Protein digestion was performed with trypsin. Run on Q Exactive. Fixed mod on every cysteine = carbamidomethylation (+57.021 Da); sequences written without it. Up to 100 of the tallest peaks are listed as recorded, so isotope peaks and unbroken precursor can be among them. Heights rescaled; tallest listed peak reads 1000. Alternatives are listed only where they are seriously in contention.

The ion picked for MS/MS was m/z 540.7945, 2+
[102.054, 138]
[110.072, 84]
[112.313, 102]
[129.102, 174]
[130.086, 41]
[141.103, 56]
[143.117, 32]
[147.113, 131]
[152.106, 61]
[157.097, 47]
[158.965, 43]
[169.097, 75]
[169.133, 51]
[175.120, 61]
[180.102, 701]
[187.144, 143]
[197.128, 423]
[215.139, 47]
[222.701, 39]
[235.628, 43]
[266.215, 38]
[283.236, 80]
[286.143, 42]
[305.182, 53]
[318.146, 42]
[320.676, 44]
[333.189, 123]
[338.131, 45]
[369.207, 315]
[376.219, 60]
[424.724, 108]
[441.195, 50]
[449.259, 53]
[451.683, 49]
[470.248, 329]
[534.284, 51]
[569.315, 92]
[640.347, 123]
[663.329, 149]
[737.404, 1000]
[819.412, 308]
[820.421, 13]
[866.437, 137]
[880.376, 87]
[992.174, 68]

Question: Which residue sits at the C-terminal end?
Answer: That is arginine (R).

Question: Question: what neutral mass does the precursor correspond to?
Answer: 1079.574 Da, calculated as (m/z − 1.00728) × 2.

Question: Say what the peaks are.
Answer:
102.054,imm E
110.072,imm H
141.103,internal PA-CO
169.097,internal PA
175.120,y1
187.144,a2
197.128,b2-H2O
215.139,b2
320.676,y6++
333.189,y3
369.207,y7++
424.724,y8-H2O++
470.248,y4
569.315,y5
640.347,y6
737.404,y7
866.437,y8

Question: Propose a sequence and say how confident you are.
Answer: LTEPAVHASR
Assignment confidence: very strong, 99%
Probable co-eluting peptide: IM[Oxidation]GVEASASAK/2 at m/z 540.28, with y1 147.113, y3 305.182, b3 318.146, y4 376.219, y6 534.284, y7 663.329